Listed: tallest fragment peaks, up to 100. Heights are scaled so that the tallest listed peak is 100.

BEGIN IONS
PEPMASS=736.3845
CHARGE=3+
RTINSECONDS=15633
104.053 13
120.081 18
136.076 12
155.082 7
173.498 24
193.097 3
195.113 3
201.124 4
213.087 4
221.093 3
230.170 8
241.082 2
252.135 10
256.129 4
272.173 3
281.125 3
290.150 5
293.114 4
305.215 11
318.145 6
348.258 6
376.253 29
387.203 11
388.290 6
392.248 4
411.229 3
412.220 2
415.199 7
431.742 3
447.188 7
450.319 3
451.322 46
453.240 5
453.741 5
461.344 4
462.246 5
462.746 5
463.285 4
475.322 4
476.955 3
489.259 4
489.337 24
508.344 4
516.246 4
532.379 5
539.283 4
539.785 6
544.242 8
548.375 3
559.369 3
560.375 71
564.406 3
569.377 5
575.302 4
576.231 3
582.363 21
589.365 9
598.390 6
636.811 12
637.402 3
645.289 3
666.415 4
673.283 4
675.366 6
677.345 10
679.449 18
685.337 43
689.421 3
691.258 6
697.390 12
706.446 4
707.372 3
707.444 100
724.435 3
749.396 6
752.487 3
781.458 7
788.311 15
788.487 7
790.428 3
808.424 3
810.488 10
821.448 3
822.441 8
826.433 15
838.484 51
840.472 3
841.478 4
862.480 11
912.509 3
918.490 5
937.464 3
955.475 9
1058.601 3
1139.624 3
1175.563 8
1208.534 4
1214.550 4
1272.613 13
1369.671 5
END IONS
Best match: (tmtpro)-ALAFMPPGYEEDMK(tmtpro) (near certain)
Mods: a TMTpro tag on the N-terminus and a TMTpro tag on K14
Elemental formula: C88[13C]14H157N17[15N]4O28S2
Calculated monoisotopic mass: 2206.1299 Da
Error: +0.8 ppm
Bond coverage: 12 of 13
Taxon: Mus musculus
Observed mass: 2206.132 Da
Peptide ends: one end was not made by the enzyme
Explained peaks: M immonium 104.053; F immonium 120.081; Y immonium 136.076; int. PG 155.082; int. GY-CO 193.097; int. PP 195.113; int. GY 221.093; int. PPG 252.135; int. YE 293.114; cleaved tag 305.215; int. PGY 318.145; a1 348.258; b1 376.253; int. PPGY 415.199; int. PGYE 447.188; y1 451.322; a2 461.344; b2 489.337; a3 532.379; int. PPGYE 544.242; b3 560.375; int. PGYEE 576.231; y2 582.363; y8++ 636.811; int. PPGYEE 673.283; a4 679.449; y9++ 685.337; int. PGYEED 691.258; y3 697.390; b4 707.444; y4-H2O 808.424; a5 810.488; y4 826.433; b5 838.484; y5-H2O 937.464; y5 955.475; y7 1175.563; y8 1272.613; y9 1369.671

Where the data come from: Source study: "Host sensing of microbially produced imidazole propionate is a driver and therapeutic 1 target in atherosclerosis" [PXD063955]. Sampled organism(s): Mus musculus. Protein digestion was performed with trypsin. Run on Orbitrap Fusion, fragmented with HCD.